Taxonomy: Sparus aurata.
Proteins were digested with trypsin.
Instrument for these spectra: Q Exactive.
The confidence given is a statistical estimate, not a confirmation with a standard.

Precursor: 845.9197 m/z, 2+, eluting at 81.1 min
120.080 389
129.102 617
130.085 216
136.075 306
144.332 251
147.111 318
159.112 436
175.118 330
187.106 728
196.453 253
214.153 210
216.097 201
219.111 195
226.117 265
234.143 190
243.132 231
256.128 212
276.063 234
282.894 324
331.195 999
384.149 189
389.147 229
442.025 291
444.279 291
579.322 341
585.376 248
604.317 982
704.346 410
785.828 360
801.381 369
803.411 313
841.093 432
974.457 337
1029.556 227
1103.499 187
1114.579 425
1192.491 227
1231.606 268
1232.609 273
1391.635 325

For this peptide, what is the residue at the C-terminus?
K, that is, lysine.

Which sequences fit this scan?
SVIC(+57.02)DSNATALDLPSK, probability 0.99

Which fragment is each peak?
y1-18 (129.102); y1-17 (130.085); y1 (147.111); a2 (159.112); b2 (187.106); y2 (234.143); y3 (331.195); int IC(+57.02)D (389.147); y4 (444.279); y10 (1029.556); y12 (1231.606); y12 iso1 (1232.609); y13 (1391.635)

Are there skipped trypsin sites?
Missed cleavages: none.

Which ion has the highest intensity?
The ion y3 gives the peak at m/z 331.195; it corresponds to the last 3 residues (PSK), charge 1+.

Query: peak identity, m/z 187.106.
The ion observed at m/z 187.106 is b2. It represents the first 2 residues (SV), charge 1+.